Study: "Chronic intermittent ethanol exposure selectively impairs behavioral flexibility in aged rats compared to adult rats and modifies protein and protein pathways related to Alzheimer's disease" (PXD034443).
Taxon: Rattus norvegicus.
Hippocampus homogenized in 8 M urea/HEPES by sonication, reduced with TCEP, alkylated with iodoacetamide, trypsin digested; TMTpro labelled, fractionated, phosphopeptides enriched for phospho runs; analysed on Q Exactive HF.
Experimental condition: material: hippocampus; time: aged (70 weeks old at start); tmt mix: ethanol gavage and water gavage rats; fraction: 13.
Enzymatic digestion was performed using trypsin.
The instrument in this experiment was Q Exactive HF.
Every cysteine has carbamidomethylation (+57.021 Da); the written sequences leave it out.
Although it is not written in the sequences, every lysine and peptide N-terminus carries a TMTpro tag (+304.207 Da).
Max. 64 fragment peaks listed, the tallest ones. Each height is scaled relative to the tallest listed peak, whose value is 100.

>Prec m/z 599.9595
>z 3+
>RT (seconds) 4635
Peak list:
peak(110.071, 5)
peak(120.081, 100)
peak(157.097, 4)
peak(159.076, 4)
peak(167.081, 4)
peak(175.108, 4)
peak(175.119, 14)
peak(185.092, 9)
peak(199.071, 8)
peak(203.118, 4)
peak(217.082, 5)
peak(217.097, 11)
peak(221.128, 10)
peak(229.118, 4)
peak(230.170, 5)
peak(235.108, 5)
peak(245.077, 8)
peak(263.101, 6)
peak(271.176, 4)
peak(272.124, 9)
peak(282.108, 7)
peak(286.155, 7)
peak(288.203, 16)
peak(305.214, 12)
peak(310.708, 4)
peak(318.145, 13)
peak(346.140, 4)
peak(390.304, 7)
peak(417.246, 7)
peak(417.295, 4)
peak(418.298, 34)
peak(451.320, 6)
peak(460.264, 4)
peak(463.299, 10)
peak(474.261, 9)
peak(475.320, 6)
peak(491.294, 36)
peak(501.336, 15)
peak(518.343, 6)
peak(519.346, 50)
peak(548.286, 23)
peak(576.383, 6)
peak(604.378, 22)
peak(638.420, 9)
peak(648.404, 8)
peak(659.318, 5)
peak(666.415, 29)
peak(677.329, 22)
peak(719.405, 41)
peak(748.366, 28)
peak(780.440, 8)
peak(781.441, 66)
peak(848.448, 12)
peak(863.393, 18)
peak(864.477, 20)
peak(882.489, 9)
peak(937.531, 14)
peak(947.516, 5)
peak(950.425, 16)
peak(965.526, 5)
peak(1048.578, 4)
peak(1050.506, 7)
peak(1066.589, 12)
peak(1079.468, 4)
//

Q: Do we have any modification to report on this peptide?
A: No reportable modification.

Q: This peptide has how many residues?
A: 12 residues long.

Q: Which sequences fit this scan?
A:
1. WLDESDAEMELR, near certain, 99%

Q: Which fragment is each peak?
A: 175.119 (y1) | 288.203 (y2) | 417.246 (y3) | 548.286 (y4) | 677.329 (y5) | 748.366 (y6) | 863.393 (y7) | 950.425 (y8) | 1079.468 (y9) | 491.294 (b1) | 604.378 (b2) | 719.405 (b3) | 848.448 (b4) | 1050.506 (b6) | 271.176 (y2-NH3) | 659.318 (y5-H2O) | 463.299 (a1) | 576.383 (a2) | 305.214 (cleaved tag)

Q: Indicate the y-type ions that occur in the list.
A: y1, y2, y3, y4, y5, y6, y7, y8 and y9.

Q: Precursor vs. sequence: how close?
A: The calculated value is m/z 599.9598, and the resulting error is -0.5 ppm.

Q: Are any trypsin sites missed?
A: No.